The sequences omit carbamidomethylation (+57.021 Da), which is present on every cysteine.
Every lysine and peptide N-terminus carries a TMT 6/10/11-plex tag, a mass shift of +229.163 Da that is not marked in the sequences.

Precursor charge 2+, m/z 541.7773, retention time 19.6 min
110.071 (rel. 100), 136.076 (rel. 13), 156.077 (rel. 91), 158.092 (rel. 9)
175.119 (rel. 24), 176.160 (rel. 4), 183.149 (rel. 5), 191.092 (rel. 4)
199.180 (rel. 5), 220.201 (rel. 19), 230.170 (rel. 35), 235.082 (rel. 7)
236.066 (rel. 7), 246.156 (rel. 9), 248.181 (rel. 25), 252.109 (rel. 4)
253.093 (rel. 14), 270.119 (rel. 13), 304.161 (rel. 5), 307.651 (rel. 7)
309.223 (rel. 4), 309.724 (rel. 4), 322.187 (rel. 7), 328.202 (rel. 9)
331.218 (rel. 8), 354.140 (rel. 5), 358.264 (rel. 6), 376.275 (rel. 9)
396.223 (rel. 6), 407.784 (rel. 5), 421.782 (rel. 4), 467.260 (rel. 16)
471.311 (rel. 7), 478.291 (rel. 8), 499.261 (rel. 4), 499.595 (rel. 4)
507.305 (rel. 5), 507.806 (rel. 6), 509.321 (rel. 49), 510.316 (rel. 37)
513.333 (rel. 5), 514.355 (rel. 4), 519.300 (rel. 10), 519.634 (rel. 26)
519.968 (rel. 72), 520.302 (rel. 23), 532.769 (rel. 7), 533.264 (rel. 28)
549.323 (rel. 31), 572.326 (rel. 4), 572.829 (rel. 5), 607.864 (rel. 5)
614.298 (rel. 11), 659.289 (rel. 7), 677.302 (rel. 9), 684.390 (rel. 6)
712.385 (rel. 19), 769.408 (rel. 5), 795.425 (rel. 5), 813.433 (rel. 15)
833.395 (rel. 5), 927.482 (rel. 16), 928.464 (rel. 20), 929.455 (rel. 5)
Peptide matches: {"TFAYTNH": "very strong, 99%"}
Mods: only the fixed ones
Theoretical neutral mass: 1081.5395 Da
Error: +0.5 ppm
Explained intensity: 44%
Cleavages seen: 6 of 6
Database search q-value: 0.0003
Protein: Alpha-1,4 glucan phosphorylase (DQK91_00720, A0A6P1ZKK9)
Protein positions: 377-383
Measured neutral mass: 1081.540 Da
Cleavage: one end was not made by the enzyme
Residues the ladder does not order: none
Peak labels:
156.077	y1
270.119	y2
331.218	b1
478.291	b2
549.323	b3
712.385	b4
813.433	b5
927.482	b6
252.109	y2-H2O
253.093	y2-NH3
354.140	y3-NH3
795.425	b5-H2O
684.390	a4
532.769	parent-H2O++
533.264	parent-NH3++
110.071	Imm-H
136.076	Imm-Y
230.170	intact tag

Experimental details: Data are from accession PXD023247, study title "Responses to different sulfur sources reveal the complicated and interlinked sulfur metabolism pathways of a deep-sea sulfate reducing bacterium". This one is from Oceanidesulfovibrio marinus. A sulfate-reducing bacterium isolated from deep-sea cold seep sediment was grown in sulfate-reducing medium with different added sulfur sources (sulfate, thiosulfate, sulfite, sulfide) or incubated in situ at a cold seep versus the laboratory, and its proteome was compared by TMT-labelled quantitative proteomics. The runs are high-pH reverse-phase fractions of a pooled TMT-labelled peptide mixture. The sample: run type: fraction series; strain: CS1; material: cells. Protease for the digest: trypsin. MS/MS on Q Exactive Plus, fragmentation by HCD.